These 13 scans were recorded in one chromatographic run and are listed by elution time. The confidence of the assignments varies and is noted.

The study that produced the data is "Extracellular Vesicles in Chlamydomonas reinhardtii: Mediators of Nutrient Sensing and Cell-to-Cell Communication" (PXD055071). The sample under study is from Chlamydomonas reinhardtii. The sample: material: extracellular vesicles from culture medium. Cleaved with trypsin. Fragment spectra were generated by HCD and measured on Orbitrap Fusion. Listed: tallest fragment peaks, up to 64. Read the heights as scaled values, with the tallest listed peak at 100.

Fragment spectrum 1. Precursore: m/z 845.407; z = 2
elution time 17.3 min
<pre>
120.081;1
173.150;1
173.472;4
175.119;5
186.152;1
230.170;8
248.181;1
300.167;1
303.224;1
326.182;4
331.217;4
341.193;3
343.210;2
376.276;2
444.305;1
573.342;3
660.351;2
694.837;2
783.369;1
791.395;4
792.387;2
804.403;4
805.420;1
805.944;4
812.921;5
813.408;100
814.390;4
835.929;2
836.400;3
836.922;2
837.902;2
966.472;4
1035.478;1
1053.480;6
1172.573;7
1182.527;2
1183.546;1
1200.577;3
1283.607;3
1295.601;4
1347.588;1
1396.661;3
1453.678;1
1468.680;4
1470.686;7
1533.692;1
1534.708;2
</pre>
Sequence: (tmt)-TLETM(diox)ESFM(ox)PAR, 85% / another sequence or form, 15%
Protein: Fibrocystin-L (CHLRE_07g340450v5, A0A2K3DKH4) | Order not fixed by the main ion series: T4-E6, P10-A11
Interpreted peaks: immonium F (120.081), y1 (175.119), intact tag (230.170), a1 (303.224), y3-NH3 (326.182), b1 (331.217), y3 (343.210), b2 (444.305), b3 (573.342), y6-CH4SO (660.351), prec-CH4SO 2+ (813.408), prec-H2O 2+ (836.400), b6 (966.472), b7-H2O (1035.478), b7 (1053.480), a8 (1172.573), b8 (1200.577), b9-CH4SO (1283.607), y11-CH4SO (1295.601), b9 (1347.588)

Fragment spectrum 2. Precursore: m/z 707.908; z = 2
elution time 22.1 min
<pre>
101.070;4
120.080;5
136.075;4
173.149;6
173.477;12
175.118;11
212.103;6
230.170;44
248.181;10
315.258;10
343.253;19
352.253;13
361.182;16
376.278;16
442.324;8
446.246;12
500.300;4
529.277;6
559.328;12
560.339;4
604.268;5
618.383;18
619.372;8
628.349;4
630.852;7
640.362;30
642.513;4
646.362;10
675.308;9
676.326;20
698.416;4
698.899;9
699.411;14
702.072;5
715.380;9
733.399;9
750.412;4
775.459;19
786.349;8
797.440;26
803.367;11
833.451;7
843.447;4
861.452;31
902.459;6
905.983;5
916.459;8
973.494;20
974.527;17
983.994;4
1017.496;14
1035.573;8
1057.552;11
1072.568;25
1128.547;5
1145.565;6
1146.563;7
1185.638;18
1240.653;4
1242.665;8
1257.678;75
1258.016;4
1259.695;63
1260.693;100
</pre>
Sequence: (tmt)-LVAFDNQK(tmt) and a sodium ion in place of a proton (+21.982 Da), position not fixed by the fragments, 90%
Interpreted peaks: immonium Q (101.070), immonium F (120.080), intact tag (230.170), a1 (315.258), b1 (343.253), y1 (376.278), b2 (442.324), y3 (618.383), prec-H2O 2+ (698.899), b5 (797.440), y5 (902.459), y6 (973.494), y7 (1072.568)

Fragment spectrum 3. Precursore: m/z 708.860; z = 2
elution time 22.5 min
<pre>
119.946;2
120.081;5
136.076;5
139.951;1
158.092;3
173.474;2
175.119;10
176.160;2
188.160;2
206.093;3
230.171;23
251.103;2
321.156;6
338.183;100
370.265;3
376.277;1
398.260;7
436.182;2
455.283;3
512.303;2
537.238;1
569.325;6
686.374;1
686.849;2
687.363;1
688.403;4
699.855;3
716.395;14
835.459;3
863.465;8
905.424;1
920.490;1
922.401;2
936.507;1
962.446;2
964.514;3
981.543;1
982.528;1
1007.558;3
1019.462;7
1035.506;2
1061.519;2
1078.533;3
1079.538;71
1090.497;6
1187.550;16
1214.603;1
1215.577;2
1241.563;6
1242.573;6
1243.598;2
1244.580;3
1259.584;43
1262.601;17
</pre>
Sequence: (tmt)-PAGGGFFTDYR, 99%
Order not fixed by the main ion series: none
Interpreted peaks: immonium F (120.081), immonium Y (136.076), y1-NH3 (158.092), y1 (175.119), intact tag (230.171), y2-NH3 (321.156), y2 (338.183), a2 (370.265), b2 (398.260), y3-NH3 (436.182), b3 (455.283), b4 (512.303), b5 (569.325), a6 (688.403), prec-H2O 2+ (699.855), b6 (716.395), b7 (863.465), y7 (905.424), y8 (962.446), b8 (964.514), y9 (1019.462), b9-H2O (1061.519), b9 (1079.538), y10 (1090.497)

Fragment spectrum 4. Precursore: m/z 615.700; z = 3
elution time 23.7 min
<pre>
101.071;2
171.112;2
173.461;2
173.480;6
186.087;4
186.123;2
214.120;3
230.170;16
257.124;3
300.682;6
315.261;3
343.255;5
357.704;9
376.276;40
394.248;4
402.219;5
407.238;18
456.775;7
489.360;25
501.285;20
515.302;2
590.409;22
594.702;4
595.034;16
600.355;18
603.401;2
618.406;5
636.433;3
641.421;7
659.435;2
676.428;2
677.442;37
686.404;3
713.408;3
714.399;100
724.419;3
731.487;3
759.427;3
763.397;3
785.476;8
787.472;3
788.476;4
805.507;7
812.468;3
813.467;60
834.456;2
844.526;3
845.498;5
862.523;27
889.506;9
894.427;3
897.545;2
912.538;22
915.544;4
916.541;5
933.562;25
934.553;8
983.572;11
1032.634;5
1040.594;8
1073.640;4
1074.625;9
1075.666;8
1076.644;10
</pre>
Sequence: (tmt)-GDVVNVVAGQSTLK(tmt), 99%
Order not fixed by the main ion series: G1-D2
Interpreted peaks: immonium Q (101.071), internal VA (171.112), internal GQ (186.087), internal VN-CO (186.123), internal VN (214.120), intact tag (230.170), internal AGQ (257.124), y1 (376.276), y5-H2O 2+ (394.248), b2 (402.219), y2 (489.360), b3 (501.285), y3 (590.409), b4 (600.355), y4-H2O (659.435), y4 (677.442), a5 (686.404), b5 (714.399), a6 (785.476), y5-NH3 (788.476), y5 (805.507), b6 (813.467), y6-NH3 (845.498), y6 (862.523), b7 (912.538), y7-H2O (915.544), y7 (933.562), b8 (983.572), y8 (1032.634), b9 (1040.594)

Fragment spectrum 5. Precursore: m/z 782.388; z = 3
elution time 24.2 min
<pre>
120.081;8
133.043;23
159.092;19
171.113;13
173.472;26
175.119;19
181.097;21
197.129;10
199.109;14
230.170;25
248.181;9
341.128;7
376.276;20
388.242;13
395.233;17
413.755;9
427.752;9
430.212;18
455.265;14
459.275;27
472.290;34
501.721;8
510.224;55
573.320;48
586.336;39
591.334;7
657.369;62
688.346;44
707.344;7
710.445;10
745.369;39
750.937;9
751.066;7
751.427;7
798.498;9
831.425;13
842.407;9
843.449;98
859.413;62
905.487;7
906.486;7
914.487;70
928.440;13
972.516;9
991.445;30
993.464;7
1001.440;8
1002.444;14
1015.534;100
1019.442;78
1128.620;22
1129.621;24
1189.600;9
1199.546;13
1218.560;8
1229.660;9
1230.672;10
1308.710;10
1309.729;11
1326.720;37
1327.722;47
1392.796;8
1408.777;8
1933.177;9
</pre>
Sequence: (tmt)-GTANN(deam)GNC(cam)PTLTAWANPVTR, 99%
Protein: C-type lectin domain-containing protein (CHLRE_03g155750v5, A0A2K3DW02) | Order not fixed by the main ion series: G1-T2, P17-T19
Interpreted peaks: immonium C(cam) (133.043), immonium W (159.092), internal PT-CO (171.113), y1 (175.119), internal PT-H2O (181.097), internal PV (197.129), internal PT (199.109), intact tag (230.170), b2 (388.242), internal TAWA (430.212), y4-NH3 (455.265), b3 (459.275), y4 (472.290), b4 (573.320), y5 (586.336), y6 (657.369), b5 (688.346), b6 (745.369), y7 (843.449), b7 (859.413), y8 (914.487), a8 (991.445), b8-H2O (1001.440), y9 (1015.534), b8 (1019.442), y10 (1128.620), y10 M+1 (1129.621), y11 (1229.660), y11 M+1 (1230.672), y12-H2O (1308.710), y12 (1326.720), y12 M+1 (1327.722)

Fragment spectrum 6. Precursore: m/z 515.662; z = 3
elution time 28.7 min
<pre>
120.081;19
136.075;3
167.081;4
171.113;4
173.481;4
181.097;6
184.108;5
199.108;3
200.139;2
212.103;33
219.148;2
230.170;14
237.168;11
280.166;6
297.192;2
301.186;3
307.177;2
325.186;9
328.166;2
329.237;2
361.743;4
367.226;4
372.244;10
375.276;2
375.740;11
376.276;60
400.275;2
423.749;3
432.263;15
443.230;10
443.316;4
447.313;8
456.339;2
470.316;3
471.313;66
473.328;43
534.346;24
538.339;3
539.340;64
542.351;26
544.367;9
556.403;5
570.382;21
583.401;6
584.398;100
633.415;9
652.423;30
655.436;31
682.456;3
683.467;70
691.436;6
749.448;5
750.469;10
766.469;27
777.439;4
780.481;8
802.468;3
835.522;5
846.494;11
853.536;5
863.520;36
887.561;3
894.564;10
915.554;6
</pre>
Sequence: (tmt)-VAAALPTFAPK(tmt) picked at isotope +1, 99%
Order not fixed by the main ion series: P6-T7
Interpreted peaks: immonium F (120.081), intact tag (230.170), y2 2+ (237.168), b1 (329.237), y1 (376.276), b2 (400.275), a3 (443.316), b3 (471.313), y2 (473.328), b4 (542.351), y3 (544.367), b5 (655.436), y4 (691.436), b7-H2O (835.522), b7 (853.536)

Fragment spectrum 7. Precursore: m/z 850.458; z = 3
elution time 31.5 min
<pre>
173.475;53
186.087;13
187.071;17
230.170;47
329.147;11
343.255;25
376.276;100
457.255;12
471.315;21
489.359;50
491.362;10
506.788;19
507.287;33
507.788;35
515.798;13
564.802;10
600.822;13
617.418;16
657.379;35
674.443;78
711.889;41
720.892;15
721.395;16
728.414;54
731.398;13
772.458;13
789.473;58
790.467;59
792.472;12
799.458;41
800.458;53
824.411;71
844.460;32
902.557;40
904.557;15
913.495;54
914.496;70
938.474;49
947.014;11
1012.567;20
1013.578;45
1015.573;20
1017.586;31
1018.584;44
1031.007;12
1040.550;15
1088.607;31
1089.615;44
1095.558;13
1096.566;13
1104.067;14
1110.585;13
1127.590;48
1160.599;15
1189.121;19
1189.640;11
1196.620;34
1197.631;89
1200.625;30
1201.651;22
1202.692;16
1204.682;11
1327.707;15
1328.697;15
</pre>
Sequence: unknown

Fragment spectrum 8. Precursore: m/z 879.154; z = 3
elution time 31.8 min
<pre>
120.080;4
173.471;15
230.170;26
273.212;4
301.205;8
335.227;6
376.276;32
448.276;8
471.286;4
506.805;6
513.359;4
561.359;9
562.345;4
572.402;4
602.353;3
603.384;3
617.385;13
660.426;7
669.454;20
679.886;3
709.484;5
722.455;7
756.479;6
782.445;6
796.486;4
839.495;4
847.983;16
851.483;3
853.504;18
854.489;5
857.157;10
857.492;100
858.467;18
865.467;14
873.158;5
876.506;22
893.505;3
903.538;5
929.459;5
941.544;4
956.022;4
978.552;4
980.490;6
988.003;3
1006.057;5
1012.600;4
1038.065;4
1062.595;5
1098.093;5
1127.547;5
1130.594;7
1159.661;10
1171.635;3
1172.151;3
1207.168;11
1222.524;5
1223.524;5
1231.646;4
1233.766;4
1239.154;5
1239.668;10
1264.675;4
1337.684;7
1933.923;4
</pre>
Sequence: (tmt)-AFIVTDK(tmt)PLFDM(ox)GYADK(tmt) picked at isotope +1, 99%
Order not fixed by the main ion series: T5-D6, P8-L9, F10-D11, M12-Y14, A15-D16
Interpreted peaks: immonium F (120.080), intact tag (230.170), a1 (273.212), b1 (301.205), y1 (376.276), b2 (448.276), b3 (561.359), y3 (562.345), b7 2+ (617.385), b4 (660.426), b9 2+ (722.455), b11 2+ (853.504), prec-CH4SO 3+ (857.492), y6-CH4SO (865.467), prec-NH3 3+ (873.158), b6 (876.506), y6 (929.459), y13-CH4SO 2+ (956.022), y7-CH4SO (980.490), y13 2+ (988.003), b7 (1233.766)

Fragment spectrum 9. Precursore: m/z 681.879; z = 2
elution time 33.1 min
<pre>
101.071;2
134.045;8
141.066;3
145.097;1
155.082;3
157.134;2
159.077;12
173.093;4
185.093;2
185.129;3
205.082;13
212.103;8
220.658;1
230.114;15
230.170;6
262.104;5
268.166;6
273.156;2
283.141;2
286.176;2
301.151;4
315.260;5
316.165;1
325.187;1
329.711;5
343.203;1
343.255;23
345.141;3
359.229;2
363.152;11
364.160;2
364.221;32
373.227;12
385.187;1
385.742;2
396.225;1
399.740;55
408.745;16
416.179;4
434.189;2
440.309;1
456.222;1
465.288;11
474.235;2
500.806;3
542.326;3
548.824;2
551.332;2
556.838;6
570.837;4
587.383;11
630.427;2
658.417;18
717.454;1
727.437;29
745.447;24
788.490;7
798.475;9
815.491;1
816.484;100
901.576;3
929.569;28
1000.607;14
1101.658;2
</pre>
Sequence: (tmt)-LPFASALATGAD, 99%
Order not fixed by the main ion series: none
Interpreted peaks: y1 (134.045), internal AS-H2O (141.066), internal AT-CO (145.097), internal AT-H2O (155.082), internal AL-CO (157.134), internal AS (159.077), internal AT (173.093), internal AL (185.129), y2 (205.082), internal ASA-H2O (212.103), internal ASA (230.114), intact tag (230.170), y3 (262.104), internal LAT-H2O (268.166), internal LAT (286.176), internal ATGA (301.151), a1 (315.260), internal PFA (316.165), b1 (343.255), y4-H2O (345.141), y4 (363.152), y5-H2O (416.179), y5 (434.189), b2 (440.309), internal PFASA (474.235), b3 (587.383), b4 (658.417), a5 (717.454), b5-H2O (727.437), b5 (745.447), a6 (788.490), b6-H2O (798.475), b6 (816.484), a7 (901.576), b7 (929.569), b8 (1000.607), b9 (1101.658)

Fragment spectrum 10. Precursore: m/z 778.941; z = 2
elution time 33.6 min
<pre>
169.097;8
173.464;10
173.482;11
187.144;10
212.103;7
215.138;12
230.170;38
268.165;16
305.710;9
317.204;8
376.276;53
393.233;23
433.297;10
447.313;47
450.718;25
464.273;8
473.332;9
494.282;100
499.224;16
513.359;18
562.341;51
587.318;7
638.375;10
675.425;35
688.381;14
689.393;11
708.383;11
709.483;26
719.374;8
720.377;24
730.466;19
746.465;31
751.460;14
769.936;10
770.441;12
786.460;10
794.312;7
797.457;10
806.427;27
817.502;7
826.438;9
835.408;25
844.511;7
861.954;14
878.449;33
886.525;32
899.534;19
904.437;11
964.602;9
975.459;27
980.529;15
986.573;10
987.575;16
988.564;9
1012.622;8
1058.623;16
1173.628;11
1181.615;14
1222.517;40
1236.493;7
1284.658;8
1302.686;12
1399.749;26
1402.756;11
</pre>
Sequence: (tmt)-SFINDIFDK(tmt), 80% / another sequence or form, 20%
Interpreted peaks: intact tag (230.170), b1 (317.204), y1 (376.276), b2 (464.273), y3 (638.375), y4 (751.460), prec-H2O 2+ (769.936), prec-H2O 2+ M+1 (770.441), b5 (806.427), y6 (980.529), b8 (1181.615)

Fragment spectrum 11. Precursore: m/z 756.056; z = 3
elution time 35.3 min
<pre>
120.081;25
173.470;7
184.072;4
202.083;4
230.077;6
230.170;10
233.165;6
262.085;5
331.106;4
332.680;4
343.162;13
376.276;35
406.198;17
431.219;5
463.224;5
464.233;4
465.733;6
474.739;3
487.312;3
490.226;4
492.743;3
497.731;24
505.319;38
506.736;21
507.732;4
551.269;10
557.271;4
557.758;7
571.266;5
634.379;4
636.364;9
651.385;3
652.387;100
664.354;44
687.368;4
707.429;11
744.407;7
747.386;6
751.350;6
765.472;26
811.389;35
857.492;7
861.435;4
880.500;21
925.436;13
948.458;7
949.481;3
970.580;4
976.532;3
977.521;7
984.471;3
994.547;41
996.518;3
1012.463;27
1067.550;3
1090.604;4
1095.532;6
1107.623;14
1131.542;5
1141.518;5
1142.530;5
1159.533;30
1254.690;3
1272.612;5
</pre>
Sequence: (tmt)-AM(diox)SIM(ox)NSFINDIFEK(tmt), 90%
Order not fixed by the main ion series: A1-M2
Interpreted peaks: immonium F (120.081), internal NS-H2O (184.072), internal NS (202.083), internal ND (230.077), intact tag (230.170), internal M(ox)N (262.085), internal IND (343.162), y1 (376.276), b2 (464.233), y2-H2O (487.312), internal FIND (490.226), y2 (505.319), b3 (551.269), y3-H2O (634.379), a4 (636.364), y3 (652.387), b4 (664.354), b5-CH4SO (747.386), y4 (765.472), b5 (811.389), b6-CH4SO (861.435), y5 (880.500), b6 (925.436), y6-H2O (976.532), y6-NH3 (977.521), a7 (984.471), y6 (994.547), b7 (1012.463), y7-NH3 (1090.604), b8-CH4SO (1095.532), y7 (1107.623), a8 (1131.542), b8-H2O (1141.518), b8-H2O M+1 (1142.530), b8 (1159.533), y8 (1254.690), b9 (1272.612)

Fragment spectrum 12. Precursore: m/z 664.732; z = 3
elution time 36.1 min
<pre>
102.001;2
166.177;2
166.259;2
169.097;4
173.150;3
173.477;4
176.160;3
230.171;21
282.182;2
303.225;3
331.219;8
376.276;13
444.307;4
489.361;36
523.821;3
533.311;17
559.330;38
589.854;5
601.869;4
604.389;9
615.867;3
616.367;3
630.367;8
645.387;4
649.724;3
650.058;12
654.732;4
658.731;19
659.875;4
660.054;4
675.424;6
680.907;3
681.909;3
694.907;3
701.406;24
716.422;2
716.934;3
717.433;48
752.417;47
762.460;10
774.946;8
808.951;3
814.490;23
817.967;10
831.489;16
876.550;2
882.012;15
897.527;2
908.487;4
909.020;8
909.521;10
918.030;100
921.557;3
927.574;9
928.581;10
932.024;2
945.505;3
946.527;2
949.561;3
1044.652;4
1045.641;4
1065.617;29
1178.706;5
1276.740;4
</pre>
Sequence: no reliable match

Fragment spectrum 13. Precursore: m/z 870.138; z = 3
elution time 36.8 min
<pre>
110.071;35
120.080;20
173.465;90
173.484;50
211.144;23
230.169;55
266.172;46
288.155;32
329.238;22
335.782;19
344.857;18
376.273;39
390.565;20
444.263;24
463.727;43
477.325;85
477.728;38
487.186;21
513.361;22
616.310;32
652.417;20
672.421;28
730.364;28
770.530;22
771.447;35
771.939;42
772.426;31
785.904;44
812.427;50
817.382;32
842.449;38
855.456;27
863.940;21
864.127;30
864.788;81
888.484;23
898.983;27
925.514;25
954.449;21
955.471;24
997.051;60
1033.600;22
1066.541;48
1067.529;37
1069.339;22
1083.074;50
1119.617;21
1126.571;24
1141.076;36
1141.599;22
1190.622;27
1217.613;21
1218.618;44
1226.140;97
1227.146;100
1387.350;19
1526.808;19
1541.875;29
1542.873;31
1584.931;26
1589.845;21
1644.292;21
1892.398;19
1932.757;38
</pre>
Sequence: no peptide assigned